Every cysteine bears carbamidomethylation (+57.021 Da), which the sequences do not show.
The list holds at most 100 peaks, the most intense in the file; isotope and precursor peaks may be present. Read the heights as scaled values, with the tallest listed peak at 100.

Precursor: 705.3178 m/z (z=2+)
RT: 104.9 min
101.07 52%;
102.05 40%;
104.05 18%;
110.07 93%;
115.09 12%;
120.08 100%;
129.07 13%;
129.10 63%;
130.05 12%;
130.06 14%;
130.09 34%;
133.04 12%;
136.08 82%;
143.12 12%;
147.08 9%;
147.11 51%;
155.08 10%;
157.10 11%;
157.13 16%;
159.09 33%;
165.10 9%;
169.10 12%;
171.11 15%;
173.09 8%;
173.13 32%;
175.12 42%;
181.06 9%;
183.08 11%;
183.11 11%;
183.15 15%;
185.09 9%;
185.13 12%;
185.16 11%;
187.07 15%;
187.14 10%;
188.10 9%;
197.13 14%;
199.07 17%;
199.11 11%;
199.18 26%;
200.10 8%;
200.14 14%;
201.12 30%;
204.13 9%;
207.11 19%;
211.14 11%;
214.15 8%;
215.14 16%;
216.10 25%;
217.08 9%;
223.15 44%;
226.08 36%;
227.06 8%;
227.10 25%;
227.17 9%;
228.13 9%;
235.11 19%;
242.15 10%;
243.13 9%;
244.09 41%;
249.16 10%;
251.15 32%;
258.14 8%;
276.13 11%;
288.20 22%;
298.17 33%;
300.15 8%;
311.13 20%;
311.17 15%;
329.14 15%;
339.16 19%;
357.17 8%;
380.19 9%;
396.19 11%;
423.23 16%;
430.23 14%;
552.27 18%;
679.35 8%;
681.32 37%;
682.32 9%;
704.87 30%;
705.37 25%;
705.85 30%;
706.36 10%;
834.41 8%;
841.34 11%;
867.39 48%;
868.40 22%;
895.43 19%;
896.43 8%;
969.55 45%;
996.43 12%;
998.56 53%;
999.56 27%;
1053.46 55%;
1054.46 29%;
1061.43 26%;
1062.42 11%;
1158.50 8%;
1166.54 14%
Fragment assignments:
102.05 → a1
120.08 → imm(F)
159.09 → imm(W)
175.12 → y1
216.10 → a2
226.08 → b2-H2O
227.06 → b2-NH3
244.09 → b2
300.15 → internal LGE
339.16 → b3-H2O
357.17 → b3
396.19 → b4-H2O
423.23 → y3
552.27 → y4
681.32 → y5
682.32 → y5+i
867.39 → y6
868.40 → y6+i
996.43 → y7
1053.46 → y8
1054.46 → y8+i
1166.54 → y9
Best candidate: ENLGEWEETFR (secure)
Molecular formula: C62H88N16O22; Calculated monoisotopic mass: 1408.6259 Da; Precursor error: -3.4 ppm; Intensity explained: 29%; Bond coverage: 8 of 10; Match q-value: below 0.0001; Protein match: Deoxynucleoside triphosphate triphosphohydrolase SAMHD1 (SAMHD1, A0A671W7M4); Residues: 50-60; Protein's organism: Sparus aurata; Precursor neutral mass: 1408.621 Da

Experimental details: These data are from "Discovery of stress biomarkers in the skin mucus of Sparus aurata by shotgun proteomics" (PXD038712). Sample origin: Sparus aurata. Recorded for this sample: material: skin mucus; treatment: hypoxia. Cleaved with trypsin. These spectra were measured on Q Exactive.